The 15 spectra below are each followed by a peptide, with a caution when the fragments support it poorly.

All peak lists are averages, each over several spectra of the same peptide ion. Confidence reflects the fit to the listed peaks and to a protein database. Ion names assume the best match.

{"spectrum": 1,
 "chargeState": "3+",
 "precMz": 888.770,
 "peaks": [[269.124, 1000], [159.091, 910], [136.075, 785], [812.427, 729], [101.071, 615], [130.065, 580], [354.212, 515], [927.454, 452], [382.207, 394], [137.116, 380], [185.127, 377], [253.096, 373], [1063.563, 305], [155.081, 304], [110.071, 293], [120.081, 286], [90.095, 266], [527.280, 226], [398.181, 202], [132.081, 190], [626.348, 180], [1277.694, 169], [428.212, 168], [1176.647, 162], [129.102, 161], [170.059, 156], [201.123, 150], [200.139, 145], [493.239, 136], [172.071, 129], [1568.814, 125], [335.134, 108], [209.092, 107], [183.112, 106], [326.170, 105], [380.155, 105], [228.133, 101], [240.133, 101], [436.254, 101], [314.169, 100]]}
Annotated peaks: b_3-H2O = 398.181 | imm. Q = 101.071 | imm. Y = 136.075 | imm. W = 159.091
Suggested sequence: WTQPGNIVTN(deam)GAYTLK(deam)DWVVNER(cit) (confidence 35%); WTQPGNIVTNGAYTLK(deam)DWVVN(deam)ER(cit) (confidence 15%); WTQPGN(deam)IVTNGAYTLK(deam)DWVVNER(cit) (confidence 5%)
Too few site-determining ions to place the modification firmly.

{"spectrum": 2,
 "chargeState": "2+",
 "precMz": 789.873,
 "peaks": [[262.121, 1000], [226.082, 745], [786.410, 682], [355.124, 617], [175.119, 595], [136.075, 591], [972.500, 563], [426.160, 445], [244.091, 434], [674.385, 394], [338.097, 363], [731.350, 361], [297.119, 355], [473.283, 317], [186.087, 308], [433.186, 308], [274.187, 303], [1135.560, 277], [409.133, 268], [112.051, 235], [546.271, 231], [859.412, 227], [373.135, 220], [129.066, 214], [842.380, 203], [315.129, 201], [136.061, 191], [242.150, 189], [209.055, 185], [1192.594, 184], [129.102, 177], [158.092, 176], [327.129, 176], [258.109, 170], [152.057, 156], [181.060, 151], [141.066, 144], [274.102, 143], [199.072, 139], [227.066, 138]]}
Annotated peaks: y_1 +R = 175.119 | y_4 +AIN = 473.283 | y_7 +PTD = 786.410 | y_11 = 1192.594 | b_2 +AG = 129.066 | b_3 +E = 258.109 | y_1-NH3 = 158.092 | b_5-H2O = 426.160 | internal GEQ(deam)G = 373.135 | imm. Y = 136.075
Suggested sequence: AGEQ(deam)GYSVPTDAINR (confidence 99%)
Molecular formula: C66H103N19O26
Explained intensity: 28%
Organism: Escherichia coli

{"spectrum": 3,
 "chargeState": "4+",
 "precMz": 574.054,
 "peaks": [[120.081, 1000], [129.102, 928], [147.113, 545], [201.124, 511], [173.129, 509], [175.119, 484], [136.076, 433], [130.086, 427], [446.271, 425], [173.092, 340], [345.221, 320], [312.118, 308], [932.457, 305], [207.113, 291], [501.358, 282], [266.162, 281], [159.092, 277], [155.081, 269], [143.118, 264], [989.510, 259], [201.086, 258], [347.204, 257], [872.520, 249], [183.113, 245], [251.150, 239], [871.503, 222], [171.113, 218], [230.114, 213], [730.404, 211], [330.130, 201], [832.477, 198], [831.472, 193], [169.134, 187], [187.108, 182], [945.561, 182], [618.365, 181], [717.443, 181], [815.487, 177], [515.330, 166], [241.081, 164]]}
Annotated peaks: y_1 +R = 175.119 | y_3 +AT = 347.204 | y_4 +V = 446.271 | y_6 +FH = 730.404 | y_8 +SD = 932.457 | b_3 +(fo)-DVS = 330.130 | b_3-H2O = 312.118 | imm. F = 120.081
Suggested sequence: (fo)-DVSLLHKPTTQISDFHVATR (confidence 60%); DVS(fo)LLHKPTTQISDFHVATR (confidence 25%)
Too few site-determining ions to place the modification firmly.
Organism: Escherichia coli

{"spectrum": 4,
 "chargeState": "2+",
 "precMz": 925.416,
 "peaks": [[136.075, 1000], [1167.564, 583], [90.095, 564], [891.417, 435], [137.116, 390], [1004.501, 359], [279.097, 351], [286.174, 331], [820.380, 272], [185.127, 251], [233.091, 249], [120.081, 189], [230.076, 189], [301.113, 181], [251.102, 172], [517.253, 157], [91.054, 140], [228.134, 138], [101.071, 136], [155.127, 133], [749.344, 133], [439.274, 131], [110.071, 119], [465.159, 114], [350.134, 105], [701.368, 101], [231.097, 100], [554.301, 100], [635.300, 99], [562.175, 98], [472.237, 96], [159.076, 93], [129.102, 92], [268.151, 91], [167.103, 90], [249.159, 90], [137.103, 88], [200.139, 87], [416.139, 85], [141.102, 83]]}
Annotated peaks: b_2 +YD = 279.097 | b_3 +A = 350.134 | b_4 +N(deam) = 465.159 | y_1-NH3 = 159.076 | b_5-NH3 = 562.175 | a_2 = 251.102 | internal AN(deam)N = 301.113 | internal DAN(deam)N = 416.139 | imm. Y = 136.075
Suggested sequence: YDAN(deam)NIYLAANYGETR(cit) (confidence 40%); YDAN(deam)N(deam)IYLAANYGETR (confidence 10%); YDANN(deam)IYLAANYGETR(cit) (confidence 5%)
Too few site-determining ions to place the modification firmly.

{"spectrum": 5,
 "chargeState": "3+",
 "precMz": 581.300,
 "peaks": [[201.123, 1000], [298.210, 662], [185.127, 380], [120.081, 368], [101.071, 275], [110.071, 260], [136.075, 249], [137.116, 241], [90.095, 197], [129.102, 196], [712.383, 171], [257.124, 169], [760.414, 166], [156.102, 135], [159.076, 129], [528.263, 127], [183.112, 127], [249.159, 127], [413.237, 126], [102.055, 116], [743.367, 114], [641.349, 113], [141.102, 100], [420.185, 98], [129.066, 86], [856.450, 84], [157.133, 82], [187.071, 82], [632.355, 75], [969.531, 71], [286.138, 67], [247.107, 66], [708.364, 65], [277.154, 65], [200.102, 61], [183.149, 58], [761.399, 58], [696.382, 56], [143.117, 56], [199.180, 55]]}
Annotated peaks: y_1 +R(+10) = 185.127 | y_2 +L = 298.210 | y_3 +D = 413.237 | y_4 +D = 528.263 | y_5 +I = 641.349 | y_6 +A = 712.383 | a_2 = 201.123 | imm. E = 102.055
Suggested sequence: LDKVTGETGEAIDDLR(+10) (confidence 90%)
Molecular formula: C66[13C]6H122N16[15N]4O29
Explained intensity: 40%
Organism: Escherichia coli

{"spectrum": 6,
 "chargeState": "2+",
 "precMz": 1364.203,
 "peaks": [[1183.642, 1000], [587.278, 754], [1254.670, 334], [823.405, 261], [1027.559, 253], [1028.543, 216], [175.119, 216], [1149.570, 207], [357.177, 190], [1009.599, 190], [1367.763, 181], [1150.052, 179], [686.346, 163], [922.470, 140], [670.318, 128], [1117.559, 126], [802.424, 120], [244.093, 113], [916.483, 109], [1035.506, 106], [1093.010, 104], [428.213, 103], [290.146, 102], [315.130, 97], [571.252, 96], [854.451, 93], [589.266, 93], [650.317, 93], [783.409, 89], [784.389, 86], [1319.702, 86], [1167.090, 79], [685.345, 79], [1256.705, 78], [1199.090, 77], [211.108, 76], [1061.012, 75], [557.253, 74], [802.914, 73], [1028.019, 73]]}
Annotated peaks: y_1 +R = 175.119 | y_9 = 916.483 | y_12 +PGI = 1183.642 | y_13 +A = 1254.670 | y_14 +L = 1367.763 | b_3 +LNE = 357.177 | b_2-NH3 = 211.108
Suggested sequence: LNEDGKTVAAM(ox)DVLAPGIGEIIGGSQR (confidence 60%)

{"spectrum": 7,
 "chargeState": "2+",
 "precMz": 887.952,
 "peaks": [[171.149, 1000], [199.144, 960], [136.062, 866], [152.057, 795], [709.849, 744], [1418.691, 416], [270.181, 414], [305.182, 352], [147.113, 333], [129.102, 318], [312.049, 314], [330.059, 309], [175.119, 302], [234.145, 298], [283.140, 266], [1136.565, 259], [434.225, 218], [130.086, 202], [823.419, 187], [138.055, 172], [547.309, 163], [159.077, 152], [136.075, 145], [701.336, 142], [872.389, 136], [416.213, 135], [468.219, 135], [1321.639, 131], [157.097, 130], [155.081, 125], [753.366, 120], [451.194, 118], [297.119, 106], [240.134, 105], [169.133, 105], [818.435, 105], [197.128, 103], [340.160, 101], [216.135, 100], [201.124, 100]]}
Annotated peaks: y_1 +K = 147.113 | y_2 +S = 234.145 | y_3 +A = 305.182 | y_4 +Q(deam) = 434.225 | y_5 +I = 547.309 | y_7 +FE = 823.419 | y_10 +GQQ = 1136.565 | y_12 +GQ = 1321.639 | y_13 +P = 1418.691 | y_13(2+) = 709.849 | y_14(2+) +S = 753.366 | b_2 +VV = 199.144 | b_3 +A = 270.181 | y_1-H2O = 129.102 | y_1-NH3 = 130.086 | y_2-H2O = 216.135 | y_4-H2O = 416.213 | y_13-NH3(2+) = 701.336 | a_2 = 171.149 | internal PG = 155.081 | internal AS = 159.077 | internal PGQ = 283.140 | internal PGQG = 340.160 | internal PGQGQ = 468.219
Suggested sequence: VVASPGQGQQFEIQ(deam)ASK (confidence 99%)
Molecular formula: C77H123N21O27
Explained intensity: 65%
Organism: Escherichia coli

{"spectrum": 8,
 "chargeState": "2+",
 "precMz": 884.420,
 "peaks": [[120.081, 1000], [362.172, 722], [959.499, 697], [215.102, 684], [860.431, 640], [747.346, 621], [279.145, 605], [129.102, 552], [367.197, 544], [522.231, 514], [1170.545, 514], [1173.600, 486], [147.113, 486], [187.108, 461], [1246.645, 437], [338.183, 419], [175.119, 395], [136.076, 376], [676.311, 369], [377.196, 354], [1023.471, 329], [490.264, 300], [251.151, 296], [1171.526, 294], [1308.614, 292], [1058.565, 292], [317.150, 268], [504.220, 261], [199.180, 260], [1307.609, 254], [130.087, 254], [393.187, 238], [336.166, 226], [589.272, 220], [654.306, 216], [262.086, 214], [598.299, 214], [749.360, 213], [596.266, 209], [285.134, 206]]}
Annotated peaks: y_1 +K = 147.113 | y_3 +GY = 367.197 | y_5 +ND = 596.266 | y_9 = 1023.471 | y_10 +F = 1170.545 | y_11 +H = 1307.609 | y_11(2+) = 654.306 | b_2 +DV = 215.102 | b_3 +F = 362.172 | b_5 +VH = 598.299 | y_1-H2O = 129.102 | y_1-NH3 = 130.087 | a_2 = 187.108 | imm. F = 120.081 | imm. Y = 136.076 | y_11 iso1 = 1308.614
Suggested sequence: DVFVHFS(fo)AIQNDGYK (confidence 99%)
Molecular formula: C81H114N20O25
Explained intensity: 45%
Organism: Escherichia coli

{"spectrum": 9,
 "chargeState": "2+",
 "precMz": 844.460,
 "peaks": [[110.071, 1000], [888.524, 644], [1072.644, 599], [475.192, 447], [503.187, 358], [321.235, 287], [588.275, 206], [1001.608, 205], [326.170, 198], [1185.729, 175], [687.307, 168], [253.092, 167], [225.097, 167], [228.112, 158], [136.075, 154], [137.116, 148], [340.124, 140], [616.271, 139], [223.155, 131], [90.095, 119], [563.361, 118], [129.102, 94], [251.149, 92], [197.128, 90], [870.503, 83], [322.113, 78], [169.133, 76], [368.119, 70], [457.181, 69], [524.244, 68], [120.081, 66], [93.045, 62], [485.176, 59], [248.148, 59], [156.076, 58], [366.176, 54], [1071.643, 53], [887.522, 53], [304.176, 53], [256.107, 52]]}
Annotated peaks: y_2 +K(+8)R(+10) = 321.235 | y_4 +IE = 563.361 | y_7 +PVE = 888.524 | y_8 +L = 1001.608 | y_9 +A = 1072.644 | y_10 +I = 1185.729 | b_4 = 503.187 | b_5 +I = 616.271 | b_6 +A = 687.307 | b_4-H2O = 485.176 | a_4 = 475.192 | a_5 = 588.275 | internal PV-CO = 169.133 | internal PV = 197.128 | internal HI-CO = 223.155 | internal DH-CO = 225.097 | internal HI = 251.149 | internal DH = 253.092 | internal SDH-H2O = 322.113 | internal PVE = 326.170 | internal SDH = 340.124 | internal DHI = 366.176 | imm. H = 110.071 | imm. Y = 136.075
Suggested sequence: YSDHIALPVEIEK(+8)R(+10) (confidence 90%)
Molecular formula: C63[13C]12H120N14[15N]6O23
Explained intensity: 82%
Organism: Escherichia coli

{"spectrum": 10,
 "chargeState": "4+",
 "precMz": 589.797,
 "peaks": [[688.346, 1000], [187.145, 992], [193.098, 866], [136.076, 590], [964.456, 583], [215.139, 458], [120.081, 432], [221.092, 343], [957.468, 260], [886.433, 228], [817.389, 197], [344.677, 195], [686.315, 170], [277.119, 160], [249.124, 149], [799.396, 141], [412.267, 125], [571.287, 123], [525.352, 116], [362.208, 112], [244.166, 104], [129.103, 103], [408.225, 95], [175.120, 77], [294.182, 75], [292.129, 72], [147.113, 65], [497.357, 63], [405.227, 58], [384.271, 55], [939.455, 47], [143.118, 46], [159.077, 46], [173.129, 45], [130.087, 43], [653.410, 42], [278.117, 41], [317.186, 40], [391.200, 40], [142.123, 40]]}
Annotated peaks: y_1 +K = 147.113 | y_2 +P = 244.166 | b_4 = 412.267 | b_5 +L = 525.352 | b_6 +Q = 653.410 | y_1-H2O = 129.103 | y_1-NH3 = 130.087 | b_2-NH3(2+) = 120.081 | a_4 = 384.271 | a_5 = 497.357
Suggested sequence: RVGVLQGTTQETF(deam)GNEHWAPK (confidence 90%)
Molecular formula: C104H158N30O33
Explained intensity: 14%
Organism: Escherichia coli

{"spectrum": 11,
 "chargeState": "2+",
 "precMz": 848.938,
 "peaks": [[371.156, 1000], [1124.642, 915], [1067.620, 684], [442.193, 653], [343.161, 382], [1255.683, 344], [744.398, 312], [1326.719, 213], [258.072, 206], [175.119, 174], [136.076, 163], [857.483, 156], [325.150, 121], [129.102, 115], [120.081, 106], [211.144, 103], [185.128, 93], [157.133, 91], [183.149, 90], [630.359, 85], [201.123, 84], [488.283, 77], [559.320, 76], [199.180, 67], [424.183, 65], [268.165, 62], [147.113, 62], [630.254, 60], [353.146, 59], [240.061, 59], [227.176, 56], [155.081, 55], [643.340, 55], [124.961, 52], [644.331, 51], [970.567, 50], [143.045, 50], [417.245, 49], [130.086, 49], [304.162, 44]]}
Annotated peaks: y_1 +R = 175.119 | y_2 +E = 304.162 | y_3 +L = 417.245 | y_4 +A = 488.283 | y_5 +A = 559.320 | y_6 +A = 630.359 | y_7 +N = 744.398 | y_8 +I = 857.483 | y_9 +L = 970.567 | y_10 +P = 1067.620 | y_11 +G = 1124.642 | y_12 +M = 1255.683 | y_13 +A = 1326.719 | b_1 +(fo)-N = 143.045 | b_2 +D = 258.072 | b_3 +I = 371.156 | b_4 +A = 442.193 | b_6 +MG = 630.254 | b_2-H2O = 240.061 | b_3-H2O = 353.146 | b_4-H2O = 424.183 | a_3 = 343.161 | internal GP = 155.081 | internal IA-CO = 157.133 | internal PL-CO = 183.149 | internal IA = 185.128 | internal LI-CO = 199.180 | internal PL = 211.144 | internal LI = 227.176 | internal GPL = 268.165
Suggested sequence: (fo)-NDIAMGPLINAAALER (confidence 99%)
Molecular formula: C72H121N21O24S
Explained intensity: 88%
Organism: Escherichia coli

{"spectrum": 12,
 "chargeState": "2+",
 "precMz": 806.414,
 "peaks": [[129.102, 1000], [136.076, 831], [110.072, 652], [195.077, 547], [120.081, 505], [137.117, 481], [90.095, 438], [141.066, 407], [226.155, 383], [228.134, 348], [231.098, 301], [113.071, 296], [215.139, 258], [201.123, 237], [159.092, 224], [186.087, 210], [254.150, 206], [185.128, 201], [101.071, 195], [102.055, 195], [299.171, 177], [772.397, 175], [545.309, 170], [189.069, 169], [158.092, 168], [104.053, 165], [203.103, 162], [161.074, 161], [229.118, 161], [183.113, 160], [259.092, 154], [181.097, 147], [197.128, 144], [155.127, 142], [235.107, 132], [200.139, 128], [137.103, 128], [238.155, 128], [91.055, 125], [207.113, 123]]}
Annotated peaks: y_1 +K(+8) = 155.127 | b_2 +TE = 231.098 | y_1-H2O = 137.117 | a_2 = 203.103 | imm. E = 102.055
Suggested sequence: TEIIEESEGEVAGIK(+8) (confidence 60%)

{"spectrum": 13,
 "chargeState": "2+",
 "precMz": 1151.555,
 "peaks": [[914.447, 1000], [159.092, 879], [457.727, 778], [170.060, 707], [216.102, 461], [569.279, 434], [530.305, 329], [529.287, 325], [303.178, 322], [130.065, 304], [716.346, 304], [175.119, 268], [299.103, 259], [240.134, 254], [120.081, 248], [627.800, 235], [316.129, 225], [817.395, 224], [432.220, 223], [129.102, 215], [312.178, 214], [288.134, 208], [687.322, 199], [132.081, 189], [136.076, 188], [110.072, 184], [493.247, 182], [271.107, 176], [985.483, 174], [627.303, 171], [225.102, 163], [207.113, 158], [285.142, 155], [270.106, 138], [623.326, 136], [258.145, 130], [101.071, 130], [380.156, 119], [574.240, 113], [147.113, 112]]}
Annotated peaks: y_1 +R = 175.119 | y_2 +Q = 303.178 | y_3 +E = 432.220 | y_4 +H = 569.279 | y_5 +F = 716.346 | y_6 +T = 817.395 | y_7 +P = 914.447 | y_8 +A = 985.483 | b_2 +EK = 258.145 | y_11-H2O(2+) = 627.303 | y_11-NH3(2+) = 627.800 | b_2-H2O = 240.134 | internal WE-CO = 288.134 | internal WE = 316.129 | imm. Q = 101.071 | imm. H = 110.072 | imm. F = 120.081 | imm. W = 159.092
Suggested sequence: EKC(cam)GIKWEQGTAPTFHEQR (confidence 99%)
Molecular formula: C100H152N30O31S
Explained intensity: 50%

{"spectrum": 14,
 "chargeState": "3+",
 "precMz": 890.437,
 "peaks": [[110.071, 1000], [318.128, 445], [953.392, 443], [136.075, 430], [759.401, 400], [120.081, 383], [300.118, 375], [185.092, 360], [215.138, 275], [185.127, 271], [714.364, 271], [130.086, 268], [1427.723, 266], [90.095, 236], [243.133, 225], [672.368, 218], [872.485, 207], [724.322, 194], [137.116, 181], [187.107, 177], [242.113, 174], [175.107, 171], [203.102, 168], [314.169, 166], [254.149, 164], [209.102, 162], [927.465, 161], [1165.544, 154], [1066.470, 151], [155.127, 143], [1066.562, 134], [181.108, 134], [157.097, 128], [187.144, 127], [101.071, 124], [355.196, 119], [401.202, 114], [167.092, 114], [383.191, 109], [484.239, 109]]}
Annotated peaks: y_1 +R(+10) = 185.127 | y_6 = 672.368 | y_7 +S = 759.401 | y_8 +I = 872.485 | y_10 +GH = 1066.562 | b_6 = 724.322 | b_9 +GGD = 953.392 | b_10 +L = 1066.470 | b_11 +V = 1165.544 | internal GV = 157.097 | internal SP = 185.092 | internal SPG = 242.113 | internal PGV = 254.149 | internal ISPG = 355.196 | imm. Q = 101.071 | imm. H = 110.071 | imm. F = 120.081 | imm. Y = 136.075
Suggested sequence: AR(+10)NEQDGGDLVYFQGHISPGVYAR(+10) (confidence 90%)
Molecular formula: C104[13C]12H173N27[15N]8O37
Explained intensity: 53%
Organism: Escherichia coli

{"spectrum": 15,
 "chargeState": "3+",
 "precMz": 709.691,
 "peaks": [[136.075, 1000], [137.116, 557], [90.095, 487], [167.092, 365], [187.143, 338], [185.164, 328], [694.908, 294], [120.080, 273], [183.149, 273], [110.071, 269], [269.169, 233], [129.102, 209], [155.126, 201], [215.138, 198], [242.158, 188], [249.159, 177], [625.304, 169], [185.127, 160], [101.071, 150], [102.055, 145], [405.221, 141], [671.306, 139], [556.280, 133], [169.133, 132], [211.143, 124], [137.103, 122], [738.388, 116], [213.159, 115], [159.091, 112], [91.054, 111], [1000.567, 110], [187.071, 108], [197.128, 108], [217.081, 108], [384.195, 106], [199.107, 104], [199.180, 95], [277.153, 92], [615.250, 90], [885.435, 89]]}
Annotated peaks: y_3(2+) +YSK = 199.107 | b_2 +LV = 213.159 | y_1-H2O = 129.102 | a_2 = 185.164 | internal EYH(cam)Q = 615.250 | imm. Q = 101.071 | imm. E = 102.055 | imm. H = 110.071 | imm. Y = 136.075
Suggested sequence: LVEYH(cam)QM(cam)TAPLIGYYSK (confidence 40%); LVE(cam)YHQM(cam)TAPLIGYYSK (confidence 10%); LVE(cam)YH(cam)QMTAPLIGYYSK (confidence 5%)
Too few site-determining ions to place the modification firmly.

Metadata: Sample from Escherichia coli. Which fragmentation method? HCD.